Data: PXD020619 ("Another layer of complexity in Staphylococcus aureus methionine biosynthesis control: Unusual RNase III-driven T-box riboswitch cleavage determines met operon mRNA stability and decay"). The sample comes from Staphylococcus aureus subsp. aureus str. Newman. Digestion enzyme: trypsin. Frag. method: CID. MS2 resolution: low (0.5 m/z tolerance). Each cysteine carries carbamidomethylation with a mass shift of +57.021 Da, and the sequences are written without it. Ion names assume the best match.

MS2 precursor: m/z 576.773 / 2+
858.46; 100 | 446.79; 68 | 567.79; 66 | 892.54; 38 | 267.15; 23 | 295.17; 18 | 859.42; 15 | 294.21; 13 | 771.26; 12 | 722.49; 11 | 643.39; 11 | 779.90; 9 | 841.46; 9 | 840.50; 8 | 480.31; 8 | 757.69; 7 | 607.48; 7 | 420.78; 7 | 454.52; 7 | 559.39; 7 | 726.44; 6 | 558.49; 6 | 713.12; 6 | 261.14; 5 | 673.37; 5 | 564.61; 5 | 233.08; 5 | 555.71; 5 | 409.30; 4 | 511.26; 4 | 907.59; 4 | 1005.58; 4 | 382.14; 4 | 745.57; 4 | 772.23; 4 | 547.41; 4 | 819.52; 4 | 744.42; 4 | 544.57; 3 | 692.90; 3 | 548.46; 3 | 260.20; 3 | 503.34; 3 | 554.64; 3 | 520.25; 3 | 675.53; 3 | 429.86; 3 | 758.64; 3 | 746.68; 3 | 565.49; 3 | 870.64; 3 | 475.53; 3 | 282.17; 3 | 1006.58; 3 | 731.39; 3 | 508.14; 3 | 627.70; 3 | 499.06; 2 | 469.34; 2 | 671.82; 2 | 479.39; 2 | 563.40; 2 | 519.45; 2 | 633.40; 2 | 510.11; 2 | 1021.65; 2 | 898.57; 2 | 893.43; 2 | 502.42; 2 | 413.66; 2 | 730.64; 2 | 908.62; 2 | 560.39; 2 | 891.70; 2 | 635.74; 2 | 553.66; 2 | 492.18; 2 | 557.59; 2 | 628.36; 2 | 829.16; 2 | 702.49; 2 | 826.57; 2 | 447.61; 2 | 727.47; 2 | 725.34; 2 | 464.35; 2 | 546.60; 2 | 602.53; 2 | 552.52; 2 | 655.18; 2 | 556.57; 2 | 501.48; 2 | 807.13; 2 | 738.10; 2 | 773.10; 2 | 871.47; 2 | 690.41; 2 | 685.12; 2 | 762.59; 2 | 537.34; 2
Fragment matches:
- y2+, 294.21
- y3+, 409.30
- y4+, 480.31
- y5+, 643.39
- y6+, 771.26
- y7+, 858.46
- y8+, 1005.58
- b2+, 295.17
- b3+, 382.14
- b5+, 673.37
- b6+, 744.42
- b7+, 859.42
- y7-H2O+, 840.50
- b6-H2O+, 726.44
- a2+, 267.15
- y7-NH3+ or b7-H2O+, 841.46
- precursor-H2O++, 567.79
- b6-H2O+ M+1, 727.47
- y6+ M+1, 772.23
Call: FFSQYADFK (very strong, 99%)
Matched intensity: 48%; Bonds covered: 7 of 8; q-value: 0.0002; Protein match: Uncharacterized lipoprotein SAV0437 (lpl2, Q99WG5); Residues: 162-170; Organism: Staphylococcus aureus; Observed mass: 1151.531 Da; Residues the ladder does not order: F8-K9